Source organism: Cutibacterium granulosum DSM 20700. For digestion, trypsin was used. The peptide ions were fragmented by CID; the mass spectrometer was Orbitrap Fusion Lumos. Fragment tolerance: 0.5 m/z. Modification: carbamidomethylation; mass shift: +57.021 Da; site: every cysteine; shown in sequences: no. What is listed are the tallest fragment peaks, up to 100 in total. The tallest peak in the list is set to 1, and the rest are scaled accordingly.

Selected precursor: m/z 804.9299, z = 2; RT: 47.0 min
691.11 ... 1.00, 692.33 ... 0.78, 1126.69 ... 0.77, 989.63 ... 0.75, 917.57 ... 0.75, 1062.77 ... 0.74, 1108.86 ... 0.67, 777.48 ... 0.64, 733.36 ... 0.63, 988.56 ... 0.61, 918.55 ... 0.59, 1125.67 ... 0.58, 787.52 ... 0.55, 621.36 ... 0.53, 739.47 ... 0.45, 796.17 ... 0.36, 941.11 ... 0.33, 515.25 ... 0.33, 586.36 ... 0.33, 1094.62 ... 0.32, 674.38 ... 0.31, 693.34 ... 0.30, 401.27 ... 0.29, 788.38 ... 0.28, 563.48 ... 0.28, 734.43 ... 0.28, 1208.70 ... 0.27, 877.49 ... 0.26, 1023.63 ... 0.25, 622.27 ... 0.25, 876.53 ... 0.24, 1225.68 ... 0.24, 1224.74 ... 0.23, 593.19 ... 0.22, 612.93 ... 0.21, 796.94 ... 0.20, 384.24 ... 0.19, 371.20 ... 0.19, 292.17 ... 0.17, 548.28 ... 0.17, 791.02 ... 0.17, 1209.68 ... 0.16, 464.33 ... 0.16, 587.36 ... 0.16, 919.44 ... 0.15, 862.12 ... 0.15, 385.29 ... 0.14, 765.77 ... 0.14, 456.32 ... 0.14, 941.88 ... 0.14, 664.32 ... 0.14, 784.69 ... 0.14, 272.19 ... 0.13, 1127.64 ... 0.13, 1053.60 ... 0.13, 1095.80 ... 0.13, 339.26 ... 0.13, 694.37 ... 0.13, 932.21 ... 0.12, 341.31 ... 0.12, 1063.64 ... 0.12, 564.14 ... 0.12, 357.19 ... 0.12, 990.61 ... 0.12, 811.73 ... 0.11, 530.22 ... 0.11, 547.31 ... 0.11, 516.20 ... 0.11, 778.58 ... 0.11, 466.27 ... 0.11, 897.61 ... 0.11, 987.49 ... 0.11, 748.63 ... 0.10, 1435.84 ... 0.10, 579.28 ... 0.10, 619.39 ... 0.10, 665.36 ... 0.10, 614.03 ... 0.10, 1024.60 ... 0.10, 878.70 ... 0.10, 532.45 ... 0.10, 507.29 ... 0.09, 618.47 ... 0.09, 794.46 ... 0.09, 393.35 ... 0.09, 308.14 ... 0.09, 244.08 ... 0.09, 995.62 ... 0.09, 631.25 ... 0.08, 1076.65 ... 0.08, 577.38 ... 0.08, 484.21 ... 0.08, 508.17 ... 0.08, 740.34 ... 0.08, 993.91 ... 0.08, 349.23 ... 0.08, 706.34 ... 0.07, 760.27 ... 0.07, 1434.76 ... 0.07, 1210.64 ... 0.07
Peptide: LDGVVHAIAFANPER (0.99)
PTMs: none
Precursor mass error: +2.0 ppm
Explained intensity: 45%
Bonds covered: 11 of 14
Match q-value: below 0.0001
Peak labels:
m/z 401.27: y3
m/z 515.25: y4
m/z 586.36: y5
m/z 733.36: y6
m/z 917.57: y8
m/z 988.56: y9
m/z 1125.67: y10
m/z 563.48: y10²⁺
m/z 1224.74: y11
m/z 612.93: y11²⁺
m/z 691.11: y13²⁺
m/z 748.63: y14²⁺
m/z 484.21: b5
m/z 621.36: b6
m/z 876.53: b9
m/z 1023.63: b10
m/z 1094.62: b11
m/z 1208.70: b12
m/z 1434.76: b14
m/z 384.24: y3-NH3
m/z 466.27: b5-H2O
m/z 674.38: b7-H2O
m/z 787.52: b8-H2O
m/z 1076.65: b11-H2O
m/z 357.19: a4
m/z 456.32: a5
m/z 995.62: a10
m/z 796.17: parent-H2O²⁺
m/z 516.20: y4 iso1
m/z 587.36: y5 iso1
m/z 622.27: b6 iso1
m/z 734.43: y6 iso1
m/z 788.38: b8-H2O iso1
m/z 1024.60: b10 iso1
m/z 1095.80: b11 iso1
m/z 1209.68: b12 iso1